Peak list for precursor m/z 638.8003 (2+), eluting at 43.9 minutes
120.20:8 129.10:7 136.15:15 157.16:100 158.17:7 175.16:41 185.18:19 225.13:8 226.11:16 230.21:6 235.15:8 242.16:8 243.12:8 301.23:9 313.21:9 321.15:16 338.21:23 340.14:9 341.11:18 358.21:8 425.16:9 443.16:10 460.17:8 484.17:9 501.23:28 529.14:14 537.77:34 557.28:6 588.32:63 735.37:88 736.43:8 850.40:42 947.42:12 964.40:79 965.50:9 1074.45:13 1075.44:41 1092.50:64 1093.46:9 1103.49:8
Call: AIQNDFSYYR (very strong, 99%)
Explained intensity: 82%
Annotated peaks: 175.16 y1 +R; 338.21 y2 +Y; 501.23 y3 +Y; 588.32 y4 +S; 735.37 y5 +F; 850.40 y6 +D; 964.40 y7 +N; 1092.50 y8 +Q; 185.18 b2 +AI; 313.21 b3 +Q; 321.15 y2-NH3; 484.17 y3-NH3; 947.42 y7-NH3; 1074.45 y8-H2O; 1075.44 y8-NH3; 537.77 y8-H2O++; 157.16 a2; 120.20 imm(F); 136.15 imm(Y); 736.43 y5 isotope; 965.50 y7 isotope; 1093.46 y8 isotope

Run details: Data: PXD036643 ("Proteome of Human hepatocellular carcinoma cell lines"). The material is from Homo sapiens. The sample: run type: fraction series; strain: HCCLM3; material: cultured cells; health: hepatocellular carcinoma; medium: DMEM with 10% fetal bovine serum; extract: whole-cell lysate tryptic peptides, high-pH reversed-phase fractionated; fraction: 3. The peptides result from digestion with trypsin. Fragmentation: HCD; instrument: Q Exactive HF. The fragment scans are low resolution (about ±0.5 m/z).